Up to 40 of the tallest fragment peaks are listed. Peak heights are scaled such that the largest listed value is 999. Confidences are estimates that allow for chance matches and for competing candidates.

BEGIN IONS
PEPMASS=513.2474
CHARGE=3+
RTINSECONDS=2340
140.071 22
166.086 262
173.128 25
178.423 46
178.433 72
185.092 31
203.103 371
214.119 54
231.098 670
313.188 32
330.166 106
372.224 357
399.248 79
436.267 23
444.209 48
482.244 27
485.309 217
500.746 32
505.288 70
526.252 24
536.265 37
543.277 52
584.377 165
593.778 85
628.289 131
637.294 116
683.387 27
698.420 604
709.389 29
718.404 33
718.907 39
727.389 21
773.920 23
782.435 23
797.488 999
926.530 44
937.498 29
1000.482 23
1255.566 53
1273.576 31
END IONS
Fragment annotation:
| m/z | ion |
|---|---|
| 166.086 | y1 +F |
| 436.267 | b4 |
| 727.389 | b6 +YQ |
| 1000.482 | b9 +GSE |
| 500.746 | b9^2+ |
| 536.265 | b10^2+ +A |
| 593.778 | b11^2+ +D |
| 1273.576 | b12 +S |
| 637.294 | b12^2+ |
| 1255.566 | b12-18 |
| 628.289 | b12-18^2+ |
Ranked matches:
#1 KGHIYQGSEADSVF 0.99
Modified residues: none
Elemental formula: C68H100N18O23
Calculated monoisotopic mass: 1536.7209 Da
Backbone bonds with an ion: 7 of 13
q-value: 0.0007
Protein: Complement C1q subcomponent subunit A (C1QA, P02745)
Taxon: Homo sapiens
Neutral mass: 1536.720 Da
Order not fixed by the main ion series: K1-I4, Y5-Q6, G7-E9

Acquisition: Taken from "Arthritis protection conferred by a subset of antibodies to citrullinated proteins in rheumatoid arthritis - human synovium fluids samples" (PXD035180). Biological source: Homo sapiens. Immunoprecipitated proteins in 2 M urea, reduced with DTT, alkylated with iodoacetamide, digested with LysC then trypsin, C18 desalted. Label-free nanoLC 80 min gradient on Orbitrap Fusion Lumos. Recorded for this sample: material: synovial fluid, immunoprecipitated; clinical group: rheumatoid arthritis. The proteins were cleaved with trypsin. Measured on Orbitrap Fusion Lumos (HCD).